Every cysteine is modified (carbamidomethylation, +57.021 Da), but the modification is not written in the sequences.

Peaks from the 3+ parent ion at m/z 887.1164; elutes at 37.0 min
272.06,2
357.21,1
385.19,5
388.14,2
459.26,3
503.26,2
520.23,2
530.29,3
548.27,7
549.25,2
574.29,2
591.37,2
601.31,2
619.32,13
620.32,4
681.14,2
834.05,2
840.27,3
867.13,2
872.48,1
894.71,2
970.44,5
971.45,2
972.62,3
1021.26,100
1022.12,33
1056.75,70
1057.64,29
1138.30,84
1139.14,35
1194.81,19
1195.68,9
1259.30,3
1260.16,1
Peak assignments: 385.19 b4 | 530.29 b5-H2O | 548.27 b5 | 549.25 b5 isotope | 619.32 b6 | 620.32 b6 isotope | 872.48 b9 | 970.44 y8 | 971.45 y8 isotope | 972.62 y17++ | 1021.26 y18++ | 1056.75 y19++ | 1138.30 y20++ | 1194.81 y21++ | 1259.30 y22++
Peptide call: AAELYAPGVLVEFETVPDFTEHPK (90%)
Mods: none
Mass error: +2.1 ppm
Matched intensity: 70%
Precursor neutral mass: 2658.327 Da

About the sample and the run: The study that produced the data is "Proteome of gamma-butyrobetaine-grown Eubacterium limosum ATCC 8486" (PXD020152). The sample under study is from Eubacterium limosum. The sample: strain: ATCC 8486; genome: CP019962.1; material: cells; treatment: gamma-butyrobetaine as growth substrate; dose: 50 mM; medium: defined anaerobic low salt medium. The enzyme used for digestion was trypsin. The experiment used Orbitrap Fusion as its mass spectrometer. Low-resolution MS/MS; allow 0.5 m/z on fragment masses.